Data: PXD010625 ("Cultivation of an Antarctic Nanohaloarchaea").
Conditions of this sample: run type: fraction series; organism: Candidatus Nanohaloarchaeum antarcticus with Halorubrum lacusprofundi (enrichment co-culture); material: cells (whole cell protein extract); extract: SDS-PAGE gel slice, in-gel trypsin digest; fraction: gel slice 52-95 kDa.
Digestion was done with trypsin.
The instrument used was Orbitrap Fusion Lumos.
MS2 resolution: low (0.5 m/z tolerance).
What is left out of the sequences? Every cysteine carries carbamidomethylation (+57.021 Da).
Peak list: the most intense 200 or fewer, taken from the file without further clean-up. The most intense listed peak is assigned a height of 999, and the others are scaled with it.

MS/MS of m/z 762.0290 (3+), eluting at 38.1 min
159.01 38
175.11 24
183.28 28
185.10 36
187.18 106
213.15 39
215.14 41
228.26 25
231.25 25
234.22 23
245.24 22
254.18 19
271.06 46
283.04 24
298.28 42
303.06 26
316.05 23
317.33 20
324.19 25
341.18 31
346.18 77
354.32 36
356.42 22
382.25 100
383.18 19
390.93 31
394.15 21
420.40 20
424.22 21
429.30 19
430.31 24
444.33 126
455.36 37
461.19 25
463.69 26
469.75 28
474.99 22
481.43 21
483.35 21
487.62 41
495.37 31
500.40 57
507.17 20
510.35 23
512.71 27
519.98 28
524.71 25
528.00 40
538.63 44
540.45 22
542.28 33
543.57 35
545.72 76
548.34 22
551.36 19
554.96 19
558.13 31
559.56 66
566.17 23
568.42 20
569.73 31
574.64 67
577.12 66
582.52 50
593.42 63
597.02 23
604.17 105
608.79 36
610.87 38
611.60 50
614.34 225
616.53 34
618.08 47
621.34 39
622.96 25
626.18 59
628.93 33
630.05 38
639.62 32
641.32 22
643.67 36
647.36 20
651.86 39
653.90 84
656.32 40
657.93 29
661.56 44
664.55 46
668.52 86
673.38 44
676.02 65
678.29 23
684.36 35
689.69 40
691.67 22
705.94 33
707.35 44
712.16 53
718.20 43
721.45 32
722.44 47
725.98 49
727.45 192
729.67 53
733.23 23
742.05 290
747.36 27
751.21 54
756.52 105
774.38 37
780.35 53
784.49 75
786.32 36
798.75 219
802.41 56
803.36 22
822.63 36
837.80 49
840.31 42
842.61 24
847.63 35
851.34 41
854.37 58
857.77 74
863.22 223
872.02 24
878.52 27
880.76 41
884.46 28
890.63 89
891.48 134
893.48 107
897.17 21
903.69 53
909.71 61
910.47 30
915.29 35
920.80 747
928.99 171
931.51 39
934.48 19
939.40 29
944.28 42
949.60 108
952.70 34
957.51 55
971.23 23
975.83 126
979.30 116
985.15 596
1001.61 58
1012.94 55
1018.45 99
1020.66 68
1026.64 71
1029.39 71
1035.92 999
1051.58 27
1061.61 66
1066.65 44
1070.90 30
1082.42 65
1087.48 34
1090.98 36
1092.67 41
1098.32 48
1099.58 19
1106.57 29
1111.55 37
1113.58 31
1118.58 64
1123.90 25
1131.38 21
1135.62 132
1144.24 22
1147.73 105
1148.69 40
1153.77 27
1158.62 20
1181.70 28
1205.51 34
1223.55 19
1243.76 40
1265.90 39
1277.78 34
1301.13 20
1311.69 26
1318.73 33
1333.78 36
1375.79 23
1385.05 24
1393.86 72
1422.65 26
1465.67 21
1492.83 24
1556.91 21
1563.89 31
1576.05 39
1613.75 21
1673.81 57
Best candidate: DVTEDELFEAGERVYNLER [high]
Mods: none
Share of listed intensity explained: 35%
Backbone bonds with an ion: 9 of 18
Measured neutral mass: 2283.065 Da
Order not shown by the fragments: D1-V2, F8-A10, G11-E12, R13-E18
Peak labels:
175.11 → y1
949.60 → y7
1135.62 → y9
742.05 → y12^2+
798.75 → y13^2+
863.22 → y14^2+
920.80 → y15^2+
614.34 → y15^3+
985.15 → y16^2+
1035.92 → y17^2+
215.14 → b2
802.41 → b7
187.18 → a2
604.17 → y10^2+ or b11^2+
668.52 → y11^2+ or b12^2+
756.52 → prec-18^3+
803.36 → b7 iso1